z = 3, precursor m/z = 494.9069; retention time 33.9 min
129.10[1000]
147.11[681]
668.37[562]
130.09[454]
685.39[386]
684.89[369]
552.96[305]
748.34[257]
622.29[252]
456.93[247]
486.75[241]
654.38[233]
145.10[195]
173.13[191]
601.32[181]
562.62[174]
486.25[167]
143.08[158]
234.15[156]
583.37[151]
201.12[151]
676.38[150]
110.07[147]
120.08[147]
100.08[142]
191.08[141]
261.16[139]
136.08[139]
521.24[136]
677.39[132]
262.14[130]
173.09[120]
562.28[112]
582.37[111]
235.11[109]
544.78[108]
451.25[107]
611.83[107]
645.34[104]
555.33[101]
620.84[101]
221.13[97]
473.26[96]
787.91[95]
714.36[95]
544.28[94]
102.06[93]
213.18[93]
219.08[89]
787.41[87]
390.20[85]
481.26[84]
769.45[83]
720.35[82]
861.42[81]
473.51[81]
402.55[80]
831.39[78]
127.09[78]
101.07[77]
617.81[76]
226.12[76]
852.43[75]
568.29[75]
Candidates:
1. QRVSSSCLTMENK	99%
Elemental formula: C58H103N19O22S2
Theoretical neutral mass: 1481.6966 Da
Bonds covered: 7 of 12
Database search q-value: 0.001
Protein: Microtubule-actin cross-linking factor 1, isoforms 1/2/3/4 (Macf1, Q9QXZ0)
Fragment annotation:
m/z 101.07: a1
m/z 102.06: imm E
m/z 129.10: y1-H2O
m/z 130.09: y1-NH3
m/z 147.11: y1
m/z 261.16: y2
m/z 390.20: y3
m/z 521.24: y4
m/z 622.29: y5
m/z 645.34: b6
m/z 720.35: a7
m/z 748.34: b7
m/z 861.42: b8

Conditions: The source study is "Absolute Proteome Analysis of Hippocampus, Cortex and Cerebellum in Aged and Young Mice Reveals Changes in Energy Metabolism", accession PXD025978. Derived from Mus musculus. enzyme=trypsin. Spectra were acquired by HCD fragmentation; the instrument was Q Exactive HF.